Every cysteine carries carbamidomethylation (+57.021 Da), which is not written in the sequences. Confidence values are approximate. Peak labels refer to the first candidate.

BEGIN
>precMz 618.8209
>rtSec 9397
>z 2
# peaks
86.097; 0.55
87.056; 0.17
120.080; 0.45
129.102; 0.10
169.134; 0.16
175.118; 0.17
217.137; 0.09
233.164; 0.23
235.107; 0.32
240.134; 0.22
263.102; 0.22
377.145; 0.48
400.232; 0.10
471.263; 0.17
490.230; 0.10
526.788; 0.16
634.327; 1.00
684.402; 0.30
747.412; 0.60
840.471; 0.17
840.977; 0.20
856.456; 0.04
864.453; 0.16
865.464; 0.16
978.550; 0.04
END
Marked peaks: imm(L/I) at 86.097; imm(N) at 87.056; imm(F) at 120.080; y1 at 175.118; a2 at 235.107; b2 at 263.102; b3 at 377.145; y3 at 400.232; y4 at 471.263; b4 at 490.230; y5 at 634.327; y6 at 747.412
Peptide: DFNLIYAPQR (confident)
Elemental formula: C57H85N15O16 | Matched intensity: 68% | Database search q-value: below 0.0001 | Residues whose order the peaks leave open: D1-F2, P8-Q9

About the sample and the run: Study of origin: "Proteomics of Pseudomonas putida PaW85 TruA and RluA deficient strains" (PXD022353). The sample analysed here came from Pseudomonas putida KT2440. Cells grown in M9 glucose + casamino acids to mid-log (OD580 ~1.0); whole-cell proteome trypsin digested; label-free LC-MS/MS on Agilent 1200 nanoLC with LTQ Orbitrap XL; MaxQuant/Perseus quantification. Sample details: strain: PaW85 (KT2440 isogenic); material: whole cells; genotype: wild type; medium: M9 glucose + casamino acids; time: mid-log phase. Proteolytic enzyme: trypsin. Mass spectrometer used: LTQ Orbitrap XL.